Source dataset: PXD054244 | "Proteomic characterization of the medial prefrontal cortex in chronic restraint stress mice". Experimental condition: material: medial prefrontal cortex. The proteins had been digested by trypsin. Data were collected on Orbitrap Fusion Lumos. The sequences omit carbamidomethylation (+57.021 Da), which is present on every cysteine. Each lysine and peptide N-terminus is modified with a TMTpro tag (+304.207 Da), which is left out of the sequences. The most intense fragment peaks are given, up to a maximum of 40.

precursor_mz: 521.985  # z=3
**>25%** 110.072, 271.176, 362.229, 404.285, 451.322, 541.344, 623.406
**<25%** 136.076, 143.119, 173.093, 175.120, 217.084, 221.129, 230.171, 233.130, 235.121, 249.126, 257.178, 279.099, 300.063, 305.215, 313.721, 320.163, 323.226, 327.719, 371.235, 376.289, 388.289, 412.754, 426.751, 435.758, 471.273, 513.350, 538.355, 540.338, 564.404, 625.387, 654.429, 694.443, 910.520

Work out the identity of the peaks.
mz,ion
451.32,y(1)
623.41,y(3)
694.44,y(4)
910.52,y(6)
404.29,b(1)
541.34,b(2)
271.18,b(2)²⁺
654.43,b(3)
327.72,b(3)²⁺
371.24,b(4)²⁺
435.76,b(5)²⁺
471.27,b(6)²⁺
362.23,b(4)-H2O²⁺
426.75,b(5)-H2O²⁺
376.29,a(1)
513.35,a(2)
173.09,int(AT)
217.08,int(SE)
110.07,immonium H
305.22,intact tag

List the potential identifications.
  VHISEATAK [secure]

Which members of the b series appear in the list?
b1, b2, b3, b4, b5 and b6.